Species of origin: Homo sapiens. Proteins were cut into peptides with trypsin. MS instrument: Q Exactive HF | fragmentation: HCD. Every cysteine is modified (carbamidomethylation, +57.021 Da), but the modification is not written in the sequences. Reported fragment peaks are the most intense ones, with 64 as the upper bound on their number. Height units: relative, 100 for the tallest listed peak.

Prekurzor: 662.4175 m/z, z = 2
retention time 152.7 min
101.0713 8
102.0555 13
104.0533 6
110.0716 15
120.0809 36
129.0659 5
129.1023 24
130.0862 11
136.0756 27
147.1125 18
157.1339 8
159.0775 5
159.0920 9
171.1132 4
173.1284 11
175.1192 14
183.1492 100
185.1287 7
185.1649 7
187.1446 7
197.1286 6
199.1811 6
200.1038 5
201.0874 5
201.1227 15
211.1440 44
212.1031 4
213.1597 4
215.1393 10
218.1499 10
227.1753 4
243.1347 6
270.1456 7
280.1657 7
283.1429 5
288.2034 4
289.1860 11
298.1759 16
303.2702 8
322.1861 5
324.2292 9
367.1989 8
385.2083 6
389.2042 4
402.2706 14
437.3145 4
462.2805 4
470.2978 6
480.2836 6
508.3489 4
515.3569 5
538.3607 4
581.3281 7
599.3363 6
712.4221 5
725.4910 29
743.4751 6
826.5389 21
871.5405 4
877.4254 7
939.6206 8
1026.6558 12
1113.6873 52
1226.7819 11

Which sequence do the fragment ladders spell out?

Given a precursor m/z of 662.4175 and a charge of 2+, the neutral mass equals 1322.820 Da.

y series from the C-terminal end, starting value H2O + H+ (19.018):
y1 147.1125: +128.0947 = K
y2 218.1499: +71.0374 = A
y3 289.1860: +71.0361 = A
y4 402.2706: +113.0846 = L/I
y5 515.3569: +113.0863 = L/I
y7 725.4910: +210.1341 = a gap that may be L/I + P (this step gives no order)
y8 826.5389: +101.0479 = T
y9 939.6206: +113.0817 = L/I
y10 1026.6558: +87.0352 = S
y11 1113.6873: +87.0315 = S
y12 1226.7819: +113.0946 = L/I
Step from the final y ion to the whole peptide (MH+): 97.05 = P

Stepping through the b ions from the N-terminus, beginning from a proton (1.007):
b2 211.1440: +210.1367 = a gap that may be L/I + P (this step gives no order)
b3 298.1759: +87.0319 = S
b4 385.2083: +87.0324 = S
b6 599.3363: +214.1280 = a gap that may be L/I + T (this step gives no order)

So far the sequence reads PLSSLT[210.1341 Da]LLAAK, with masses in place of the unread parts. L is written for L/I.

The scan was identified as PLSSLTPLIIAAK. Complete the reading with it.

PL weighs 210.137, for the gap of 210.1341.
Peptide mass: 1322.817 Da (calculated).

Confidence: high
Ions assigned: 129.1023 is y1-H2O, 130.0862 is y1-NH3, 147.1125 is y1, 157.1339 is int IA-CO, 183.1492 is a2, 185.1287 is int IA, 187.1446 is int LT-CO, 197.1286 is int LT-H2O, 199.1811 is int LI-CO, 201.1227 is y2-NH3, 211.1440 is b2, 215.1393 is int LT, 218.1499 is y2, 227.1753 is int LI, 280.1657 is b3-H2O, 289.1860 is y3, 298.1759 is b3, 324.2292 is int PLI, 367.1989 is b4-H2O, 385.2083 is b4, 389.2042 is int SSLT, 402.2706 is y4, 437.3145 is int PLII, 480.2836 is b5-H2O, 508.3489 is int PLIIA, 515.3569 is y5, 581.3281 is b6-H2O, 599.3363 is b6, 725.4910 is y7, 826.5389 is y8, 939.6206 is y9, 1026.6558 is y10, 1113.6873 is y11, 1226.7819 is y12